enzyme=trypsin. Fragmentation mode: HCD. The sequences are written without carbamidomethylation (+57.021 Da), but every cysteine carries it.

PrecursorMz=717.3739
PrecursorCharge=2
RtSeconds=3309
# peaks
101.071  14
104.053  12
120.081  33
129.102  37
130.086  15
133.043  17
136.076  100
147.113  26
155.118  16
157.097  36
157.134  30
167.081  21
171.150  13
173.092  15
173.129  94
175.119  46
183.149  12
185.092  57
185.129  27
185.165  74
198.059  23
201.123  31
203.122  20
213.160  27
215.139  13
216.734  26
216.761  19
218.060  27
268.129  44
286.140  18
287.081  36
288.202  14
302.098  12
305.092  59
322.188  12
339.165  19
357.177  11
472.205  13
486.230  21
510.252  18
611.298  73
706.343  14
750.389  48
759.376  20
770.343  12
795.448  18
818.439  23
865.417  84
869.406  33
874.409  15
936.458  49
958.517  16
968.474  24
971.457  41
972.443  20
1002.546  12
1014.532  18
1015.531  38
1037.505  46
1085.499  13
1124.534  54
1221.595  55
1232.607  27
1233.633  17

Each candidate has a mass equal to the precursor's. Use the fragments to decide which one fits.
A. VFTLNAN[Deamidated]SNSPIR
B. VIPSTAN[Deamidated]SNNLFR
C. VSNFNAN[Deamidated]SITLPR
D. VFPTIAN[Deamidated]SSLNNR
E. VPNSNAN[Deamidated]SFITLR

B: VIPSTAN[Deamidated]SNNLFR.

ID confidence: almost certain, 98%
Annotation: 120.08 is imm(F) | 175.12 is y1 | 185.17 is a2 | 213.16 is b2 | 268.13 is int. PST-H2O | 286.14 is int. PST | 322.19 is y2 | 357.18 is int. PSTA | 472.21 is int. PSTAN[Deamidated] | 510.25 is y9-H2O++ | 611.30 is y11++ | 750.39 is y6 | 865.42 is y7 | 936.46 is y8 | 1037.51 is y9 | 1124.53 is y10 | 1221.60 is y11